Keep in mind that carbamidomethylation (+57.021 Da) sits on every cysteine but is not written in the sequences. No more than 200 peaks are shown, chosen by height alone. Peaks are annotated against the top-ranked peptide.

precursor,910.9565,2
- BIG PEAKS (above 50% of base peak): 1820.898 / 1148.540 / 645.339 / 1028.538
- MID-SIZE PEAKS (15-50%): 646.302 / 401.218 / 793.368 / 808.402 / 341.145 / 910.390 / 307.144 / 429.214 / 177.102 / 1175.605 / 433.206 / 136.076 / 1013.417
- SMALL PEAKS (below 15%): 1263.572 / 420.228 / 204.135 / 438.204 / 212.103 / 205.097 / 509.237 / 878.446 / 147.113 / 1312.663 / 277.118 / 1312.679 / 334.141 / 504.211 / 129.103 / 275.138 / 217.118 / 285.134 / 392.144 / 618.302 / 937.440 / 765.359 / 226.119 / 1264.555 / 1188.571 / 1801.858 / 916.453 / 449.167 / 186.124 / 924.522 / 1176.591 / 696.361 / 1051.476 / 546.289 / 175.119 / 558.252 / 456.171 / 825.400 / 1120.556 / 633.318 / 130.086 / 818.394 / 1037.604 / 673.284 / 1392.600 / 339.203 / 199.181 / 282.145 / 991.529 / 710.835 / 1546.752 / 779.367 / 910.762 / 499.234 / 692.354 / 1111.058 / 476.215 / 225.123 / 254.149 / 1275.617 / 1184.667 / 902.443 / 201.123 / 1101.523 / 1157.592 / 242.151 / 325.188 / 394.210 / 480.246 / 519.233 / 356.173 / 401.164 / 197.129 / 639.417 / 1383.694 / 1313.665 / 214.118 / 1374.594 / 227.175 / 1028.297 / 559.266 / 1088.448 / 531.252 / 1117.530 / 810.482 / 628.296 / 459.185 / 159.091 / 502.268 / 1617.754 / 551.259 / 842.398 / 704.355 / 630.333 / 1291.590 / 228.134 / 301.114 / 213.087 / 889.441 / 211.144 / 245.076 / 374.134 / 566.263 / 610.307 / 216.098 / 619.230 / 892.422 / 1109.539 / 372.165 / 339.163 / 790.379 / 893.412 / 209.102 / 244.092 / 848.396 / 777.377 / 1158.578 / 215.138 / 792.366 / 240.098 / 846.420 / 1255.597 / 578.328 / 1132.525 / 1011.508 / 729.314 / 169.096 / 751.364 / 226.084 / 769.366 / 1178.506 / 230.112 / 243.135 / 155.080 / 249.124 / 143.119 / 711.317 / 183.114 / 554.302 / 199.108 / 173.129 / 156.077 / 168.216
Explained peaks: [(147.113, "y1"), (204.135, "y2"), (433.206, "y5"), (546.289, "y6"), (633.318, "y7"), (704.355, "y8"), (818.394, "y9"), (1028.538, "y11"), (1175.605, "y12"), (1312.663, "y13"), (1383.694, "y14"), (692.354, "y14(2+)"), (1546.752, "y15"), (275.138, "b2"), (438.204, "b3"), (509.237, "b4"), (646.302, "b5"), (793.368, "b6"), (1117.530, "b9"), (1188.571, "b10"), (1275.617, "b11"), (1617.754, "b15"), (129.103, "y1-H2O"), (130.086, "y1-NH3"), (186.124, "y2-H2O"), (1011.508, "y11-NH3"), (1157.592, "y12-H2O"), (1158.578, "y12-NH3"), (628.296, "b5-H2O"), (618.302, "a5"), (902.443, "precursor-NH3(2+)"), (1820.898, "precursor"), (228.134, "internal IGG"), (325.188, "internal PIN"), (356.173, "internal AHF"), (372.165, "internal YAH"), (519.233, "internal YAHF"), (136.076, "immonium Y"), (1313.665, "y13 13C")]
Peptide: [Formyl]-FVYAHFPINASIGGDGK
Reliability: 90%
Modified residues: formylation on the N-terminus
Formula: C85H121N21O24
Theoretical neutral mass: 1819.8893 Da
Share of listed intensity explained: 37%
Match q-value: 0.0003

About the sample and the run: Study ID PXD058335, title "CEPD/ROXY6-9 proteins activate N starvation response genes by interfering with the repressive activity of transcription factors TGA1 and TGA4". The sample was obtained from Arabidopsis thaliana. Sample details: strain: Col-0; material: root; treatment: biotin 150 µM, 1 h; extract: streptavidin pull-down of biotinylated proteins. The protease used was trypsin. These spectra were measured on Q Exactive HF. Peaks come from MaxQuant's processed lists, in which most multiply charged fragments are given as 1+.